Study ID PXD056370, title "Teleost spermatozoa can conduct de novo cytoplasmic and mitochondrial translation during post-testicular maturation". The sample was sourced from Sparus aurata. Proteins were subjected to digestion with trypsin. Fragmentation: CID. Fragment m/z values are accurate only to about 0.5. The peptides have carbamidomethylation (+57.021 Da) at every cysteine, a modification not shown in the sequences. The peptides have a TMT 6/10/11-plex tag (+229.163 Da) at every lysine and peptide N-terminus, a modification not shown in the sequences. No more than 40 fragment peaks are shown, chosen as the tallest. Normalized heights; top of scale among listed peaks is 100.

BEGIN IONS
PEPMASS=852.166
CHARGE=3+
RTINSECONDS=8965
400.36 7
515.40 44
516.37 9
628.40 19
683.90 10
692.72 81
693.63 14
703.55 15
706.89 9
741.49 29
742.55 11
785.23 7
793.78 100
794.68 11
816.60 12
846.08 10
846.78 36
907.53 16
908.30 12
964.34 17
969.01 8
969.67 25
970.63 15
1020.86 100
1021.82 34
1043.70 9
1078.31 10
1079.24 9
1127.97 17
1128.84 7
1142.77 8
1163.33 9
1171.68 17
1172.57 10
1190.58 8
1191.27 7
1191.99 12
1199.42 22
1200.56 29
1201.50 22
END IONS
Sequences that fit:
- AVDLLLDSDQIVQVLGNKR (prob. 99%)
Calculated mass: 2553.4896 Da; Matched intensity: 69%; Backbone bonds with an ion: 11 of 18; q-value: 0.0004; Organism: Sparus aurata; Neutral mass: 2553.476 Da; Residues the ladder does not order: L6-D7, S8-D9, Q10-I11, Q13-V14, G16-R19
Peak assignments: {"y12^2+": 793.78, "y16^2+": 1020.86, "y10^2+": 692.72, "b3": 515.40, "b5": 741.49, "b7": 969.67, "b4": 628.40, "y15^2+": 964.34, "b9": 1171.68, "y18^2+": 1127.97, "y14^2+": 907.53, "y4": 703.55, "b7 13C": 970.63, "y5": 816.60, "b5 13C": 742.55, "y17^2+": 1078.31, "b9 13C": 1172.57, "b3 13C": 516.37, "y7": 1043.70, "b11^2+": 706.89, "y8": 1142.77, "b2": 400.36, "y12-17^2+": 785.23}